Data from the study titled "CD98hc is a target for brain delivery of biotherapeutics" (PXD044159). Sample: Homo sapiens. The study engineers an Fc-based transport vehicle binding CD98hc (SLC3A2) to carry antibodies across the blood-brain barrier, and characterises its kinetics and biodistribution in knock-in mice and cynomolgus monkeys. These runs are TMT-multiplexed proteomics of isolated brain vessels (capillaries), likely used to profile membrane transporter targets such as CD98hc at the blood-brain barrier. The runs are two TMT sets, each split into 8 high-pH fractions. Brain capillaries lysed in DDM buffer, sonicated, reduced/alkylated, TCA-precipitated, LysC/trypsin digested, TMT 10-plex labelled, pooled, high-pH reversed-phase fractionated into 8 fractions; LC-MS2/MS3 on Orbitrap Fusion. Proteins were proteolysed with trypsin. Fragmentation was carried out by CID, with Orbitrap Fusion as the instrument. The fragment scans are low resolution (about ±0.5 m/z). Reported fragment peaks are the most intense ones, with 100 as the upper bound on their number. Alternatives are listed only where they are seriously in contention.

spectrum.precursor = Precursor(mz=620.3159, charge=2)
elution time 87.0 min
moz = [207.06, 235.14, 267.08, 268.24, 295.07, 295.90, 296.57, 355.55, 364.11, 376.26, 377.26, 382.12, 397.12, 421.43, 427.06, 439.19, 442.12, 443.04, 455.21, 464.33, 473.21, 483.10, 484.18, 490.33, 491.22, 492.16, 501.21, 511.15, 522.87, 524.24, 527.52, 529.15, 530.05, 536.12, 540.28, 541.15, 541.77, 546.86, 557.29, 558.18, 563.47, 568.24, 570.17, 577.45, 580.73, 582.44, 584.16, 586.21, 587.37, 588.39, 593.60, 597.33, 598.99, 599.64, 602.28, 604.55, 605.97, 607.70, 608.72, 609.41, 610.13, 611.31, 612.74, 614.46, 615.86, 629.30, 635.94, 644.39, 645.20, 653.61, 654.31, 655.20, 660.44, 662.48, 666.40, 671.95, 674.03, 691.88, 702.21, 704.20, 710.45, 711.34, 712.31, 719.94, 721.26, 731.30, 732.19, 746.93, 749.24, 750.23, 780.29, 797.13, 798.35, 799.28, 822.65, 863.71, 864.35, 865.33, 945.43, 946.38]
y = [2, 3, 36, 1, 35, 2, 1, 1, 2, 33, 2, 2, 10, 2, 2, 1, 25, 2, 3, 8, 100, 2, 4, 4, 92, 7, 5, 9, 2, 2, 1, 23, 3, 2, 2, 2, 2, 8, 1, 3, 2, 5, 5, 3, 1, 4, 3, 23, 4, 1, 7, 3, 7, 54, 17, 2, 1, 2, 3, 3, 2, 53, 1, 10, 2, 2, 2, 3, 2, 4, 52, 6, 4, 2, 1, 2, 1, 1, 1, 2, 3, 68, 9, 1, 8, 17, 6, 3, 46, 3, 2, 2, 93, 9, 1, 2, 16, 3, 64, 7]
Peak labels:
* 376.26 = y1
* 491.22 = y2
* 654.31 = y3
* 711.34 = y4
* 798.35 = y5
* 945.43 = y6
* 546.86 = y7 2+
* 295.07 = b2
* 442.12 = b3
* 529.15 = b4
* 586.21 = b5
* 749.24 = b6
* 864.35 = b7
* 511.15 = b4-H2O
* 568.24 = b5-H2O
* 731.30 = b6-H2O
* 267.08 = a2
* 501.21 = a4
* 558.18 = a5
* 721.26 = a6
* 473.21 = y6 2+ or y2-H2O
* 611.31 = precursor-H2O 2+
* 377.26 = y1 M+1
* 443.04 = b3 M+1
* 492.16 = y2 M+1
* 530.05 = b4 M+1
* 587.37 = b5 M+1
* 655.20 = y3 M+1
* 712.31 = y4 M+1
* 732.19 = b6-H2O M+1
* 750.23 = b6 M+1
* 799.28 = y5 M+1
* 865.33 = b7 M+1
* 946.38 = y6 M+1
Interpretation: FFFSGYDK[TMT6plex], probability 99%
Modifications: a TMT 6/10/11-plex tag on K8
Calculated monoisotopic mass: 1238.6175 Da
Matched intensity: 78%
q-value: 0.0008
Residues the ladder does not order: none